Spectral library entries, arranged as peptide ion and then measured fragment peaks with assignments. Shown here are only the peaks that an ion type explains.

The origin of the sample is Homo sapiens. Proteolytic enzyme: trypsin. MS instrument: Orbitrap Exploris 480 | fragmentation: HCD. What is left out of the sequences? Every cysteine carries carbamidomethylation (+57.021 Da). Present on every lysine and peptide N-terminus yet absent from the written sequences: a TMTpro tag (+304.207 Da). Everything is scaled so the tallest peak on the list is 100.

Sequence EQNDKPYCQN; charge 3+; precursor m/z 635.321
• 136.076 — 17 Y immonium;
• 243.109 — 26 y2-H2O;
• 244.092 — 21 y2-NH3;
• 305.214 — 100 cleaved tag;
• 403.141 — 7 y3-H2O;
• 404.123 — 25 y3-NH3;
• 421.152 — 43 y3;
• 434.257 — 34 b1;
• 534.324 — 7 a2;
• 549.212 — 9 int(PYCQ);
• 562.315 — 20 b2;
• 603.339 — 7 b5-H2O^2+;
• 603.834 — 14 b5-NH3^2+;
• 612.347 — 84 b5^2+;
• 664.239 — 9 y5-NH3;
• 676.357 — 11 b3;
• 681.265 — 17 y5;
• 791.384 — 65 b4
Confidence: very high